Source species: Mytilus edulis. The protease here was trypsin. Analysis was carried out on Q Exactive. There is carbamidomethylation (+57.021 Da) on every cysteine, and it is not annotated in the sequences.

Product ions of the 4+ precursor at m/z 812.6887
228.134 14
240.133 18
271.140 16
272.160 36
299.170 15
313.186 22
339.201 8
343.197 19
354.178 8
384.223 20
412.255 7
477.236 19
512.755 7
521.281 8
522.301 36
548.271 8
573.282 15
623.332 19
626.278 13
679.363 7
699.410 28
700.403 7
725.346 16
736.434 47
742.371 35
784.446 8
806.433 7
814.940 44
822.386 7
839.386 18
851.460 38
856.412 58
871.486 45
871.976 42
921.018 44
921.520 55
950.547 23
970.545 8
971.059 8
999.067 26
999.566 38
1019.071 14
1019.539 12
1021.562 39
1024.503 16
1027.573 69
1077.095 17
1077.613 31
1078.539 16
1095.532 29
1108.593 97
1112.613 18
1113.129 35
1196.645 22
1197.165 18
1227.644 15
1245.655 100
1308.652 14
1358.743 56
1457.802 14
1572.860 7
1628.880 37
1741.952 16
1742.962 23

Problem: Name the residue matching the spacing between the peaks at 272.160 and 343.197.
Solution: It works out to 71.037, which fits alanine (A) (residue mass 71.037).

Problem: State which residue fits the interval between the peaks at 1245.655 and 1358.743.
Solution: The gap comes to 113.088. The residue that fits is leucine or isoleucine (L/I), residue mass 113.084.

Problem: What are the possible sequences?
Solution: SALAEGNVNPAAVGGVVIGNVLHSAVDTIYIAR (near certain, 99%)

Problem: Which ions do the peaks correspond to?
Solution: internal-AVG = 228.134 | internal-PAA = 240.133 | internal-GNV = 271.140 | b3 = 272.160 | internal-AAVG = 299.170 | internal-VGGV = 313.186 | internal-PAAV = 339.201 | b4 = 343.197 | internal-NPAA = 354.178 | internal-VIGN = 384.223 | y4 = 522.301 | y11^2 = 623.332 | b7-NH3 = 626.278 | b8-NH3 = 725.346 | y6 = 736.434 | b8 = 742.371 | y15-NH3^2 = 806.433 | y15^2 = 814.940 | b9-NH3 = 839.386 | y7 = 851.460 | b9 = 856.412 | y16^2 = 871.486 | y17^2 = 921.018 | y17^2+i = 921.520 | y18^2 = 970.545 | y19^2 = 999.067 | y19^2+i = 999.566 | y20-NH3^2 = 1019.071 | y9 = 1021.562 | b11 = 1024.503 | y20^2 = 1027.573 | y21^2 = 1077.095 | b12 = 1095.532 | y10 = 1108.593 | y22^2 = 1112.613 | y11-H2O = 1227.644 | y11 = 1245.655 | b15 = 1308.652 | y12 = 1358.743 | y13 = 1457.802 | y15 = 1628.880 | y16 = 1741.952 | y16+i = 1742.962

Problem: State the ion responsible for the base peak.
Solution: m/z 1245.655 = y11; the last 11 residues (HSAVDTIYIAR), charge 1+.

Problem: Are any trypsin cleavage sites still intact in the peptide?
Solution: None were missed.